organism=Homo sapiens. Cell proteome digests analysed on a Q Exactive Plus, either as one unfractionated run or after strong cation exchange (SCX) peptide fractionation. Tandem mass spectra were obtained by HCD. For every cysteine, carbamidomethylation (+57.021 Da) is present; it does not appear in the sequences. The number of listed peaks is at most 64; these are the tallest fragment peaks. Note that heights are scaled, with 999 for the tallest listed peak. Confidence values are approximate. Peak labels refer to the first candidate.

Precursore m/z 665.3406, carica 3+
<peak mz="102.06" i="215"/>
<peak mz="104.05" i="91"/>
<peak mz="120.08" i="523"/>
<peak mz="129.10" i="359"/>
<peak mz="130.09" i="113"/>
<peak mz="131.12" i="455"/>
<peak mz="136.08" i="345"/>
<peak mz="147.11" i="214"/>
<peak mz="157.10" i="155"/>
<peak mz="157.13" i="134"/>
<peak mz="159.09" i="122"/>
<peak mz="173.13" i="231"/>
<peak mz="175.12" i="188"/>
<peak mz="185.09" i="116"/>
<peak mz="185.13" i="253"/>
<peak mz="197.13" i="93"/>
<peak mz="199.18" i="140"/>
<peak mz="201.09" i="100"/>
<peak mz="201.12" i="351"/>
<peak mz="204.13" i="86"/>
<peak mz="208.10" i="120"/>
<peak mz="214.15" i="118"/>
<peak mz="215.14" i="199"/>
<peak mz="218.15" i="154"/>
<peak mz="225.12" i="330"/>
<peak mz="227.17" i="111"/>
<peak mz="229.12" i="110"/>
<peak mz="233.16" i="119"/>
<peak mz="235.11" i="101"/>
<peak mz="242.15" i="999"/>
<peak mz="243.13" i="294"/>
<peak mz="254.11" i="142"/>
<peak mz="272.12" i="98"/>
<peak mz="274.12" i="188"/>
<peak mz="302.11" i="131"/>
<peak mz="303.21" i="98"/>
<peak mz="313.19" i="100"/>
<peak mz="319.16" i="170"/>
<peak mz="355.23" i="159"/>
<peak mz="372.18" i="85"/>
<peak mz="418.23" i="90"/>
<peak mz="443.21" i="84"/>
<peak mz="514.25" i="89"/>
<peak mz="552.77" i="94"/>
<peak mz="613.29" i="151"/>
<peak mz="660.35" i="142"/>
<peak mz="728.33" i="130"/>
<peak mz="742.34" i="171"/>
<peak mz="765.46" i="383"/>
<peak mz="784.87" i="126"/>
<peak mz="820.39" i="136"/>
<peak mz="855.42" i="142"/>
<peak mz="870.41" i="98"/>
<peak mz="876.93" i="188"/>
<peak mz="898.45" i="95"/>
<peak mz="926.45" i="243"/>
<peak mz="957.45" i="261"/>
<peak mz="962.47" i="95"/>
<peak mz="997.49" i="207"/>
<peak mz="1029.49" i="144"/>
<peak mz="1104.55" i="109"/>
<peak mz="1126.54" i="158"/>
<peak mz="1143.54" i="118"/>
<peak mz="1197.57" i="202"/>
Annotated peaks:
102.06  immonium E
129.10  y1-H2O
130.09  y1-NH3
147.11  y1
201.12  y2-NH3
214.15  a2
218.15  y2
225.12  b2-NH3
242.15  b2
254.11  int. AEA-H2O
272.12  int. AEA
313.19  int. QLA
355.23  b3
372.18  int. LEE
443.21  int. ALEE
613.29  y5
728.33  y13^2
742.34  y6
784.87  y14^2
820.39  y15^2
855.42  y7
876.93  y16^2
926.45  y8
997.49  y9
1126.54  y10
1197.57  y11
Possible identities:
- IQLALEEAEAALEHEEAK | almost certain
Elemental formula: C86H140N22O32
Error: -0.2 ppm
Species: Homo sapiens
Observed mass: 1993.000 Da